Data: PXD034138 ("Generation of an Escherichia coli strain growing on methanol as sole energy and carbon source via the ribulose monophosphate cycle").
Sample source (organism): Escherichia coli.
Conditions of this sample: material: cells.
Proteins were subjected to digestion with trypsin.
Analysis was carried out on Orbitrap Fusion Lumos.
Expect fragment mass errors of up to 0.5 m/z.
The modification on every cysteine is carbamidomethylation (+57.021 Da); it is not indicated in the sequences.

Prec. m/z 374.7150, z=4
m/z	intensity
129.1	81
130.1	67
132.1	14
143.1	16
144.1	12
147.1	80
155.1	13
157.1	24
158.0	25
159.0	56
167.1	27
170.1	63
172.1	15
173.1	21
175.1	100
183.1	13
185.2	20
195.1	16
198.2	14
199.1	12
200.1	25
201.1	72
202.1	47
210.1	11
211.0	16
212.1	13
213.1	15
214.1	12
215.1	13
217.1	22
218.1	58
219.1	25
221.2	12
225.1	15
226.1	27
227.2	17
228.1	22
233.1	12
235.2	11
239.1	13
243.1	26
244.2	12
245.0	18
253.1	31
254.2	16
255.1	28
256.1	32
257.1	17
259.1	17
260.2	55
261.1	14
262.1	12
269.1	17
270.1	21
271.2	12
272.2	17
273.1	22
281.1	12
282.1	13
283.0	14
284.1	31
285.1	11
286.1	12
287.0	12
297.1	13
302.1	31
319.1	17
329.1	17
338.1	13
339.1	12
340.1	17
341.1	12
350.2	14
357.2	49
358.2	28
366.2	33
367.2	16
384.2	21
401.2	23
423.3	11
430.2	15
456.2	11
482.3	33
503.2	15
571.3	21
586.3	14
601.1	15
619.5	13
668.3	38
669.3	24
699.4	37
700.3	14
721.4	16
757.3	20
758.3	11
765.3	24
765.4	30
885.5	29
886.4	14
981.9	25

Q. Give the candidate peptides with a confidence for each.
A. KNGTLPWLRPDAK, probability 99%

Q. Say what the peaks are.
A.
129.1  y(1)-H2O
147.1  y(1)
201.1  b(4)(2+) or y(2)-NH3
218.1  y(2)
159.0  immonium W
699.4  y(6)
366.2  y(9)(3+)
885.5  y(7)
243.1  b(2)
401.2  b(4)
272.2  a(3)
225.1  b(2)-H2O
430.2  y(4)
700.3  y(6) iso1
586.3  y(5)
350.2  y(6)(2+)
886.4  y(7) iso1
215.1  a(2)

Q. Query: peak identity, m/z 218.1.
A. The m/z 218.1 peak is y(2), meaning the last 2 residues (AK), charge 1+.

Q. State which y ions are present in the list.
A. y1, y2, y4, y5, y6, y7 and y9.